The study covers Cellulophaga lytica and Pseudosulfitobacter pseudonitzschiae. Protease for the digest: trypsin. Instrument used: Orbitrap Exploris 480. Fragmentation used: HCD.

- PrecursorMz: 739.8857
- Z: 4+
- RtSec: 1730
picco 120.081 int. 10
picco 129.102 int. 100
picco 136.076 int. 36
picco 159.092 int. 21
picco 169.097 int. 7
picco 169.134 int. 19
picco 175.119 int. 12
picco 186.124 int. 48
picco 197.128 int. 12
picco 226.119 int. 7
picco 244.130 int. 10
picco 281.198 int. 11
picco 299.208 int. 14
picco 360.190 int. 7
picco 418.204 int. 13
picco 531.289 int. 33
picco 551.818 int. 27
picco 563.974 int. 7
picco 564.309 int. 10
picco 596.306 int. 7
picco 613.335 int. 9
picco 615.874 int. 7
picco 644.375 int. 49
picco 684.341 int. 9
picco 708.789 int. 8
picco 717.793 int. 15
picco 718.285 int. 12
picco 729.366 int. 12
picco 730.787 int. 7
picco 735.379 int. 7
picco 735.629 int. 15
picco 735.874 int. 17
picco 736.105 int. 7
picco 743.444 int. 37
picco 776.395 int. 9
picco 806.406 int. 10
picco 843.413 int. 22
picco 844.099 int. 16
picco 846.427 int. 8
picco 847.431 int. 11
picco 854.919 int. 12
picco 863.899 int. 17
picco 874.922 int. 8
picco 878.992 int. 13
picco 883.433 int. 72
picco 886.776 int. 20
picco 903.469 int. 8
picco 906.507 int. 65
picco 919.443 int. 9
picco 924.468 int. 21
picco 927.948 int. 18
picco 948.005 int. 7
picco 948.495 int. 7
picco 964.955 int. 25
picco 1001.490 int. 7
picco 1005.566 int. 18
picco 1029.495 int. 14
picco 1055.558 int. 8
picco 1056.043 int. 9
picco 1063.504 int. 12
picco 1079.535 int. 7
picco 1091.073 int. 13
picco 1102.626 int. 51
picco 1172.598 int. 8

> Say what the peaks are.
y7 = 906.51; y9 = 1102.63; y5 = 644.38; b2 = 186.12; y6 = 743.44; immonium Y = 136.08; y4 = 531.29; y9^2 = 551.82; y24^3 = 924.47; y23^3 = 886.78; internal PV-CO = 169.13; y8 = 1005.57; b17^2 = 927.95; b16^2 = 863.90; precursor-NH3^4 iso1 = 735.87; precursor-NH3^4 = 735.63; b3 = 299.21; y19^2 = 1091.07; y3 = 418.20; b10 = 1063.50; internal PV = 197.13; y1 = 175.12; b8 = 847.43; b3-H2O = 281.20; immonium F = 120.08; internal DK = 244.13; b19^3 = 684.34; b17-NH3^2 = 919.44; b6 = 613.34; b7 = 776.40; y18^2 = 1055.56; y20^2 = 1172.60; b2-NH3 = 169.10; precursor-H2O^4 = 735.38; internal PVY = 360.19; b11^2 = 596.31

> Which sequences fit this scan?
GKIENAYATDKGSFEDKPVYVLINER
P(correct): 0.99

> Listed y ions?
y1, y3, y4, y5, y6, y7, y8, y9, y18, y19, y20, y23 and y24.

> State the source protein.
Carboxyl-terminal protease (Celly_1596, F0RA76, Cellulophaga lytica), residues 272 to 297.

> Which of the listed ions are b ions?
b2, b3, b6, b7, b8, b10, b11, b16, b17 and b19.